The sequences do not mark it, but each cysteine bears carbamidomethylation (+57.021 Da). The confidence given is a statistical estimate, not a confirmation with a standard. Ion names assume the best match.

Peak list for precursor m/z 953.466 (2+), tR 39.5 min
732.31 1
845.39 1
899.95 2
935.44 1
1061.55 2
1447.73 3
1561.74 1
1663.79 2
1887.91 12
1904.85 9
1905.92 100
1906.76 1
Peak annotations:
mz,ion
1061.55,y9
1447.73,y13
1663.79,y15
732.31,b7
845.39,b8
1905.92,prec
First choice: ELTDSGELTQEKLDEAK
Reliability: 0.90
Close rivals: none
Calculated monoisotopic mass: 1904.9215 Da
Matched intensity: 81%
Precursor neutral mass: 1904.917 Da
Order not shown by the fragments: E1-L2, T3-D4, S5-E7, T9-K17

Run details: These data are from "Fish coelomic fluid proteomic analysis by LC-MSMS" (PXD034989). The digesting enzyme was trypsin. Mass spectrometer used: timsTOF Pro.